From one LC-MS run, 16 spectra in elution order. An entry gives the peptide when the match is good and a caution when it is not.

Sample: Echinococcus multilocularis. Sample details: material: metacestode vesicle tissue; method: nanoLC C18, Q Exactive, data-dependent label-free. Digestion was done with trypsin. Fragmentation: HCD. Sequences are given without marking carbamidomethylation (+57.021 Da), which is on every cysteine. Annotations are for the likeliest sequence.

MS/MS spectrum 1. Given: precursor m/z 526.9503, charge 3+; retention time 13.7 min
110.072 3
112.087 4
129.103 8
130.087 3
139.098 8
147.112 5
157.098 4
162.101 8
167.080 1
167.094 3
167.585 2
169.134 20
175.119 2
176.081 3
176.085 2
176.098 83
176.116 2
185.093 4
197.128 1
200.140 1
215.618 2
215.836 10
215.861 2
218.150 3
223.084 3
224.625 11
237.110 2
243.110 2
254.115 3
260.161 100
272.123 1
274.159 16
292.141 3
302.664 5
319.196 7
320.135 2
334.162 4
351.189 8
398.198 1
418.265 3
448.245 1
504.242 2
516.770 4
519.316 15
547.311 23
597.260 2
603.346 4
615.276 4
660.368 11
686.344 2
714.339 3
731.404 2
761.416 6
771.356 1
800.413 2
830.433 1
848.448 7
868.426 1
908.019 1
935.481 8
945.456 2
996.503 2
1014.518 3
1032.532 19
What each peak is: none made
Ranking: unidentified

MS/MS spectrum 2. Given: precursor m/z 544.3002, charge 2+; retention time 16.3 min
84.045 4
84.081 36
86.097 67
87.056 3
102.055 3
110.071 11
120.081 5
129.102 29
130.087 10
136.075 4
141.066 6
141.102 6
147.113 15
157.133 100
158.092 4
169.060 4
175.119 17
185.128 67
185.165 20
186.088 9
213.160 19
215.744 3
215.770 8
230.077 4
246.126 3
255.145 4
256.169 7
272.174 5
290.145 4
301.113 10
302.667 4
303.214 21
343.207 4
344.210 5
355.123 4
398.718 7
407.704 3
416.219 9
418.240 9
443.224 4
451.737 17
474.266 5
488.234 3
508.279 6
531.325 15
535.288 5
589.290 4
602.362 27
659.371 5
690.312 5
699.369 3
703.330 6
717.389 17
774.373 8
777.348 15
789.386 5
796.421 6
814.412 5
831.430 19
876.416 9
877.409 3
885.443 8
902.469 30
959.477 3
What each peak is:
* 84.08 = immonium K-NH3
* 86.10 = immonium L/I
* 87.06 = immonium N
* 129.10 = y(1)-H2O
* 130.09 = y(1)-NH3
* 147.11 = y(1)
* 157.13 = a(2)
* 158.09 = int AN-CO
* 185.13 = b(2)
* 186.09 = int AN
* 230.08 = int ND
* 256.17 = b(3)
* 301.11 = int AND
* 303.21 = y(2)
* 407.70 = y(7)-NH3²⁺
* 416.22 = y(7)²⁺
* 418.24 = y(3)
* 443.22 = y(8)-NH3²⁺
* 451.74 = y(8)²⁺
* 508.28 = y(9)²⁺
* 531.33 = y(4)
* 535.29 = parent-NH3²⁺
* 602.36 = y(5)
* 717.39 = y(6)
* 814.41 = y(7)-NH3
* 831.43 = y(7)
* 885.44 = y(8)-NH3
* 902.47 = y(8)
Ranking:
- ALANDAIDRK selected as M+1 | 0.90

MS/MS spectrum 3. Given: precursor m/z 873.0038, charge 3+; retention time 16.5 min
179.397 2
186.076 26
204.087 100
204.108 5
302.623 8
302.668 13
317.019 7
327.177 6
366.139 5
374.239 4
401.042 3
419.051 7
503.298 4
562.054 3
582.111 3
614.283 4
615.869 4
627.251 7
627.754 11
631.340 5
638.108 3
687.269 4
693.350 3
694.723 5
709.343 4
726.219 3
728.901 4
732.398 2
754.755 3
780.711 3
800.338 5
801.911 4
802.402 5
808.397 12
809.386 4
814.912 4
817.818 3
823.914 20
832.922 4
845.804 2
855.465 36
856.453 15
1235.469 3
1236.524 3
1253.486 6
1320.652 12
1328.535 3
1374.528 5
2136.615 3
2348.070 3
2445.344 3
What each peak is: none made
Ranking: no reliable match

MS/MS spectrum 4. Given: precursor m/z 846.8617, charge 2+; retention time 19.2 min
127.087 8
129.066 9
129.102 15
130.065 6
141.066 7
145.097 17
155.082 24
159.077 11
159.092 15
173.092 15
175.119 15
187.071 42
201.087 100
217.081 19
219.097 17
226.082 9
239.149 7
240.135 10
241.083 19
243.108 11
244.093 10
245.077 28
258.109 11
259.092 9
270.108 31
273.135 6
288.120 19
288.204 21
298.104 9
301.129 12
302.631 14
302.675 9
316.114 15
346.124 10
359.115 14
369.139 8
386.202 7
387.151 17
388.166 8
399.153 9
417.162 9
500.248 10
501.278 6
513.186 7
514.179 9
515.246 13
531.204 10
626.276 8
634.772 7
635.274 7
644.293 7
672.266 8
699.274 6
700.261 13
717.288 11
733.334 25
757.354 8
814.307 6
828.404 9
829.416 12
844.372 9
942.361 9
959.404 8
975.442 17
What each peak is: none made
Ranking: unknown

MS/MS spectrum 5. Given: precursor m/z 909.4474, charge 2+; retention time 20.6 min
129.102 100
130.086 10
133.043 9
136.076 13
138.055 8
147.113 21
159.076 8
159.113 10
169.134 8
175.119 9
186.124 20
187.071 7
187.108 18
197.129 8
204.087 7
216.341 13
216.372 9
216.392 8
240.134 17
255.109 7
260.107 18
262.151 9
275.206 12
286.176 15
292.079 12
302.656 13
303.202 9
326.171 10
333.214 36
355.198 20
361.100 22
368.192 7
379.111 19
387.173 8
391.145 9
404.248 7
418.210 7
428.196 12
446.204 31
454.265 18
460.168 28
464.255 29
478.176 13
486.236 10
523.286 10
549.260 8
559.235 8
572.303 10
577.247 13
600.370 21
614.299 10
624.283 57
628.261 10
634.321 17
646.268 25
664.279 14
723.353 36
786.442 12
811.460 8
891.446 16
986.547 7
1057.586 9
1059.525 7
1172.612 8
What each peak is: none made
Ranking: no confident match

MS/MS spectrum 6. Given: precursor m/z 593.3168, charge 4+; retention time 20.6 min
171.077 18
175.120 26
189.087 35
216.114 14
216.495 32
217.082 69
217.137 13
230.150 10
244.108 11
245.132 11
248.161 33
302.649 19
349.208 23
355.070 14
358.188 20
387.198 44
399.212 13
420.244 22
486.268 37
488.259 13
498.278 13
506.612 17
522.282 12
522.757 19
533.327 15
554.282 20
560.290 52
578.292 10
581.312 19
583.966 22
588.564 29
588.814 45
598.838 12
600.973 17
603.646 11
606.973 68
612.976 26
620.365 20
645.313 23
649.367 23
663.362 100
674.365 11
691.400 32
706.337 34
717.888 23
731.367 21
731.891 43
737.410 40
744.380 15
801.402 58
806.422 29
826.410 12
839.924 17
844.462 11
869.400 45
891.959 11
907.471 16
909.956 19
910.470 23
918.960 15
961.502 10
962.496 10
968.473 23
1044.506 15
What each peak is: none made
Ranking: no reliable match
Some peaks fit a peptide that may have been co-isolated: AAGWGVM(+15.99)VSHR (2+), giving y(1) 175.12, y(3) 399.21, y(4) 498.28, y(5) 645.31, y(6) 744.38, y(7) 801.40, y(9) 1044.51

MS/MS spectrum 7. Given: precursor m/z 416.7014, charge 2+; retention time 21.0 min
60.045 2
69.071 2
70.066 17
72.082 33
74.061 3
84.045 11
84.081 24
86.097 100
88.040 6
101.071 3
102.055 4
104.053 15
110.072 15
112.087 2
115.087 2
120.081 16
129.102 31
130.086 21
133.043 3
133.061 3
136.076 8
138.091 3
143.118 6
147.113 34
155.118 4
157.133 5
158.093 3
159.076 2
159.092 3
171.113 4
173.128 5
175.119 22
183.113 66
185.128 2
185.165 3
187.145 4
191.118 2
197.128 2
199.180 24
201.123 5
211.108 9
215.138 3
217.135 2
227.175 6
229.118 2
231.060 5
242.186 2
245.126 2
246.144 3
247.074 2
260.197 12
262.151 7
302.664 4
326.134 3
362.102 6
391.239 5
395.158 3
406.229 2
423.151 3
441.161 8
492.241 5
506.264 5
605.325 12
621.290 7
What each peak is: none made
Ranking: no confident match

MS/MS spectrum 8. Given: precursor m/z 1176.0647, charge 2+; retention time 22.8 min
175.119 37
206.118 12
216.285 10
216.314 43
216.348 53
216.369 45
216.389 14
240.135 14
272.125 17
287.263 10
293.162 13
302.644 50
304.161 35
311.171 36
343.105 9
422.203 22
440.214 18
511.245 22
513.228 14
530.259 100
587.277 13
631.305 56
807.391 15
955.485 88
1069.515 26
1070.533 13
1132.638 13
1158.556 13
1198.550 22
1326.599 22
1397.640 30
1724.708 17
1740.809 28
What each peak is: none made
Ranking: unidentified

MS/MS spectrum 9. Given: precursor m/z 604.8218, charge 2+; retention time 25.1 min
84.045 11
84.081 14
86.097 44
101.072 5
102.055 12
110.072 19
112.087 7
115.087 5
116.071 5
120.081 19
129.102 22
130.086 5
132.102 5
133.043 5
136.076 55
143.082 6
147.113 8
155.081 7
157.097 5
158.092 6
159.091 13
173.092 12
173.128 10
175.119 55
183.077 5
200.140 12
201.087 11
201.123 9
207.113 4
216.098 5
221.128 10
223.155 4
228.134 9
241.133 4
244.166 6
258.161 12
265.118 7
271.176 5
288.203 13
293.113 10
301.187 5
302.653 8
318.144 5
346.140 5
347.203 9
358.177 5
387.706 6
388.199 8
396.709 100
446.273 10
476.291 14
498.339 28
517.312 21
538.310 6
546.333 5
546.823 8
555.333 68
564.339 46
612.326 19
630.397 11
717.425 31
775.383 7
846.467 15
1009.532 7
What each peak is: none made
Ranking: no reliable match
Some peaks fit a peptide that may have been co-isolated: EAYESLAVTAR (2+), giving y(1) 175.12, b(2) 201.09, y(3) 347.20, y(4) 446.27, y(5) 517.31, y(6) 630.40, y(7) 717.43, y(8) 846.47, y(9) 1009.53

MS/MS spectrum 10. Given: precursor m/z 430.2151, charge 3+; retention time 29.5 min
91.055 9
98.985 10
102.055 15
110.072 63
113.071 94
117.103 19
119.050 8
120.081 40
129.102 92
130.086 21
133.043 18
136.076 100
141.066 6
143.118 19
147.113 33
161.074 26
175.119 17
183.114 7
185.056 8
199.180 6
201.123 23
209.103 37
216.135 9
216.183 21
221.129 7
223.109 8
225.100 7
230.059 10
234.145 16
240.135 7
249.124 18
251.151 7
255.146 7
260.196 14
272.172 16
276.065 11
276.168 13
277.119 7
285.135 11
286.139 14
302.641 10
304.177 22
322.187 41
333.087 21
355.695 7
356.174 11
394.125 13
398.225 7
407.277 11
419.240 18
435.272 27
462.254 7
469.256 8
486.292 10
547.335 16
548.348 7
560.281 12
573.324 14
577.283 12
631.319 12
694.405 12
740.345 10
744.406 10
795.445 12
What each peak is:
* 102.06 = immonium E
* 110.07 = immonium H
* 120.08 = immonium F
* 133.04 = immonium C(cam)
* 560.28 = y(4)
* 631.32 = y(5)
* 744.41 = y(6)
Ranking:
- VCDGLLAHFKE | 0.45
- M(+15.99)RSQSKSSFSK | 0.05
- other | 0.50
Another precursor seems to contribute: HALIIYDDLSK (3+), giving y(1) 147.11, b(2) 209.10, y(2) 234.15, b(3) 322.19, b(4) 435.27, y(4) 462.25, y(5) 577.28, y(6) 740.35

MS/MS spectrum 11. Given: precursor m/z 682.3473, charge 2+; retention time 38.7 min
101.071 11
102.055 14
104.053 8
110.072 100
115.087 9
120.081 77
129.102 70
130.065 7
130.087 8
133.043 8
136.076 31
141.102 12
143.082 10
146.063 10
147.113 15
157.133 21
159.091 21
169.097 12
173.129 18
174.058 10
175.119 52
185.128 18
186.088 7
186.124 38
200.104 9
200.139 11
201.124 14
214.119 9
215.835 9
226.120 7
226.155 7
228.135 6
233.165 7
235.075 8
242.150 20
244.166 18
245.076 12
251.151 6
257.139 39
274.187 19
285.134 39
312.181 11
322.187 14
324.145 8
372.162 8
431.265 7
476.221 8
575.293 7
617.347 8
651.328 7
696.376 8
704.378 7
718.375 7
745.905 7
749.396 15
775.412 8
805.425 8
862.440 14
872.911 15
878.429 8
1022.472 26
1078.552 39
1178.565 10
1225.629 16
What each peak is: none made
Ranking: unknown

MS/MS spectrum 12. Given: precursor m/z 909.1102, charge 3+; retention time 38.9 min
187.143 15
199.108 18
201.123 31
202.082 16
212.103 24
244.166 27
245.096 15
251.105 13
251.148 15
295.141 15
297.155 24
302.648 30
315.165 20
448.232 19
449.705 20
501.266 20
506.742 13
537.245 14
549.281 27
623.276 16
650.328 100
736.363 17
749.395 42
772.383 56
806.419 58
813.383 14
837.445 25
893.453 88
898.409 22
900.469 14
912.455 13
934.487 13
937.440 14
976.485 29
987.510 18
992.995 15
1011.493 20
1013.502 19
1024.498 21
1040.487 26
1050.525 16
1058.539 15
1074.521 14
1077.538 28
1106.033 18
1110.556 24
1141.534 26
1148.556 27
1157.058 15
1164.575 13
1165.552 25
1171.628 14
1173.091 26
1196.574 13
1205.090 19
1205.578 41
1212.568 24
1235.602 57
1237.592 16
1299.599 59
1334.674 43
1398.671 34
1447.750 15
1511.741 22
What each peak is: none made
Ranking: no confident match
Some peaks fit a peptide that may have been co-isolated: LSNPTYGDLNHLVSATM(+15.99)SGVTTCLR (3+), giving b(2) 201.12, b(3) 315.17, y(3) 448.23, y(4) 549.28, y(5) 650.33, y(6) 749.40, y(7) 806.42, y(8) 893.45, y(9) 1040.49, y(10) 1141.53, b(11) 1212.57, y(12) 1299.60, y(13) 1398.67, b(14) 1511.74

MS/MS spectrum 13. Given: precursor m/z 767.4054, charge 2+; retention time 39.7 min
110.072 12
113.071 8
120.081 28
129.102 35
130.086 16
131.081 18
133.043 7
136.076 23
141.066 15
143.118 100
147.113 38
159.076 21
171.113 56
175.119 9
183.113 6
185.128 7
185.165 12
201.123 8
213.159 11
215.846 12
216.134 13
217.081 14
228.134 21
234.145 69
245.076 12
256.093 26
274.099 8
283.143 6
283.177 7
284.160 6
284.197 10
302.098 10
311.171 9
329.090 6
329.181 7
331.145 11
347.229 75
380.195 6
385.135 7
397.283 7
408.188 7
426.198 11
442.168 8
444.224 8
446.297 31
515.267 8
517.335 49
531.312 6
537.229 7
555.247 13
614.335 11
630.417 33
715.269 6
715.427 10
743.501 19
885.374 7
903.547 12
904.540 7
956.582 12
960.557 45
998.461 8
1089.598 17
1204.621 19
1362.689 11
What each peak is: none made
Ranking: no peptide assigned

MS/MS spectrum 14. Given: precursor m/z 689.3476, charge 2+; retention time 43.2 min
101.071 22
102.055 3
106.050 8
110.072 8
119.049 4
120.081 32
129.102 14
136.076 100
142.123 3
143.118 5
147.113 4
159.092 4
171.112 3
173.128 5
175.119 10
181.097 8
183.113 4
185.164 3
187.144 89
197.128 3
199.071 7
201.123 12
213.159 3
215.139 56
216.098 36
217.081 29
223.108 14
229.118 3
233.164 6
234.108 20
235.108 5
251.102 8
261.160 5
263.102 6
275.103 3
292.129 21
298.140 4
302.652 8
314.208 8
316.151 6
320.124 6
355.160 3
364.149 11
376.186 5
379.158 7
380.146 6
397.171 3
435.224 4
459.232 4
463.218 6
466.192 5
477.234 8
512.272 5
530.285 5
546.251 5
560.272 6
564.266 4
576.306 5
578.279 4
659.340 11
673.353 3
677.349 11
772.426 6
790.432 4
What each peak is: none made
Ranking: no confident match

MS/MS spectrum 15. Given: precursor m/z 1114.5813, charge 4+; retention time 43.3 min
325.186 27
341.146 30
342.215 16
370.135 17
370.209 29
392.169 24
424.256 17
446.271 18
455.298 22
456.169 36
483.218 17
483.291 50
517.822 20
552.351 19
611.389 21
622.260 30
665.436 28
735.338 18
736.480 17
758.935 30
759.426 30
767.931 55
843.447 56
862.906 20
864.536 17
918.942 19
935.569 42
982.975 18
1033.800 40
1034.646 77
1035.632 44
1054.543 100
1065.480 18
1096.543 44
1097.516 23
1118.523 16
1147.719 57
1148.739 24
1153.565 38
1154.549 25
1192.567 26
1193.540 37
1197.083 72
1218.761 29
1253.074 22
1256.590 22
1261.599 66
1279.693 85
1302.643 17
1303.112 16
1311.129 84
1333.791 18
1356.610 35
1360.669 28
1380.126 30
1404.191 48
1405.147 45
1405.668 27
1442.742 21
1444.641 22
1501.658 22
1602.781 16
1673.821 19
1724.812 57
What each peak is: none made
Ranking: not identified
Some peaks fit a peptide that may have been co-isolated: AGLPNEDMEFVQFHPTGIYGAGCLITEGCR (3+), giving y(3) 392.17, y(5) 622.26, y(9) 1065.48, y(11) 1193.54, y(12) 1356.61, y(16) 1724.81

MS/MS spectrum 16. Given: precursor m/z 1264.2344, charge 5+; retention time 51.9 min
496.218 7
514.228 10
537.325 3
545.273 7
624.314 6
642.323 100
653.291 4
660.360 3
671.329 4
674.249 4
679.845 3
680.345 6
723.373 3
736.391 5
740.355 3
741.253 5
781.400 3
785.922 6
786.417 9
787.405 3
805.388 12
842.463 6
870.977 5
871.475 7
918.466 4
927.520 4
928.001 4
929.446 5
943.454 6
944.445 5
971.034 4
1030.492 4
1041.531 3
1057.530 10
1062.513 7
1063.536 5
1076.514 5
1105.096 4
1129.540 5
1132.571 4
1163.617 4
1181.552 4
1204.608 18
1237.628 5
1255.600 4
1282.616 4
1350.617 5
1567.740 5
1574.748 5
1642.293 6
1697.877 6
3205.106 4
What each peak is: none made
Ranking: no peptide assigned